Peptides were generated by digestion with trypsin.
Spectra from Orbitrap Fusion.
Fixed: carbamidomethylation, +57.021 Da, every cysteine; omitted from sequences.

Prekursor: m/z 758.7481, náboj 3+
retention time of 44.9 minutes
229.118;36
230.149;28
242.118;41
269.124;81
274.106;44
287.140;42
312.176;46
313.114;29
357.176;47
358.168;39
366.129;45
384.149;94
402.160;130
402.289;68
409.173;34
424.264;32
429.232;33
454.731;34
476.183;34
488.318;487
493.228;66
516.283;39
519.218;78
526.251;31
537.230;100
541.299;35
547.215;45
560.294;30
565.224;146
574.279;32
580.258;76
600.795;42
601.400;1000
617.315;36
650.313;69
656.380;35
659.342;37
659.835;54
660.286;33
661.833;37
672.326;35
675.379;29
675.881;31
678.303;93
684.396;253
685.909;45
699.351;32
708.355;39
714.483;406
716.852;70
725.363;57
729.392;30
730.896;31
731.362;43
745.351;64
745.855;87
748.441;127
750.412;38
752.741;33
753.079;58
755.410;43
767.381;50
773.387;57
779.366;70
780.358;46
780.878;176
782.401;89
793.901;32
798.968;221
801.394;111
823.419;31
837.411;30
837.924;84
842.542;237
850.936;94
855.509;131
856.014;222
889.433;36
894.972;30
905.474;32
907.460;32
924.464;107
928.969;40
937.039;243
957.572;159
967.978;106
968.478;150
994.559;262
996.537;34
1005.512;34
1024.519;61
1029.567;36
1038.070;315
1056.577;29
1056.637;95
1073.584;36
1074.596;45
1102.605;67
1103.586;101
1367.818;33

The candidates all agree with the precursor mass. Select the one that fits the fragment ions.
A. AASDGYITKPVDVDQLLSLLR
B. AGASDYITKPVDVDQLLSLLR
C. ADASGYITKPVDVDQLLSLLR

Candidate B. Matched ions (b and y): 21 for A, 24 for B and 21 for C.

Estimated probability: 0.99
Ions assigned: y5 601.40 | y4 488.32 | y6 714.48 | y18^2 1038.07 | y17^2 994.56 | y12^2 684.40 | y16^2 937.04 | y7 842.54 | y15^2+i 856.01 | y14^2 798.97 | b15^2 780.88 | y8 957.57 | b6 565.22 | y15^2 855.51 | b5 402.16 | y13^2 748.44 | b11 1103.59 | a6 537.23 | y9 1056.64 | b5-H2O 384.15 | b7 678.30 | b4-H2O 269.12 | b14^2 716.85 | b8 779.37 | a7 650.31 | internal DYIT 493.23 | parent-NH3^3 753.08 | internal DQL 357.18 | b6-H2O 547.22 | internal SDY 366.13 | b12-H2O^2 600.80 | b18-NH3^2 928.97 | b13^2 659.34 | y18-NH3^2 1029.57 | b9-H2O 889.43 | y19^2 1073.58 | parent-H2O^3 752.74 | b9 907.46 | internal PVDVD 526.25 | y12-NH3^2 675.88 | b16^2 837.41 | internal TK 230.15